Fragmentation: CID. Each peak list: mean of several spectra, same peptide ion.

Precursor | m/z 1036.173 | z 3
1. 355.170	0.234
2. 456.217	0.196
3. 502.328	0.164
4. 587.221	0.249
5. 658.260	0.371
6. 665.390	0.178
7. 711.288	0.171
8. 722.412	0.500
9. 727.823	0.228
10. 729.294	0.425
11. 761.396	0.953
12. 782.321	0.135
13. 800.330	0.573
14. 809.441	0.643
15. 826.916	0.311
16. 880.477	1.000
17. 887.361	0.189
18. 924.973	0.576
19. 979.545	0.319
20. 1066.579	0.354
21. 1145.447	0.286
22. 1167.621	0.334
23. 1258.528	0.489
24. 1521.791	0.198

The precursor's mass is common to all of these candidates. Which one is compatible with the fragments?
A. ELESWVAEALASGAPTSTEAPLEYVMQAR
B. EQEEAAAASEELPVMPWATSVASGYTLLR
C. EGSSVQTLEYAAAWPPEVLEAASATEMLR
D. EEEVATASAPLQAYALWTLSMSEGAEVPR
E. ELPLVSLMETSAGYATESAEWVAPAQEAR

The peptide is EQEEAAAASEELPVMPWATSVASGYTLLR (B). Matched ions (b and y): 0 for A, 19 for B, 0 for C, 0 for D and 0 for E.

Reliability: 0.99
Identified fragments: y4+ 502.328 | y5+ 665.390 | y6+ 722.412 | y7+ 809.441 | y8+ 880.477 | y9+ 979.545 | y10+ 1066.579 | y11+ 1167.621 | y14+ 1521.791 | y14++ 761.396 | y15++ 826.916 | y17++ 924.973 | b5+ 587.221 | b6+ 658.260 | b7+ 729.294 | b8+ 800.330 | b9+ 887.361 | b11+ 1145.447 | b12+ 1258.528 | b7-H2O+ 711.288 | b8-H2O+ 782.321 | internal PWA 355.170 | internal PWAT 456.217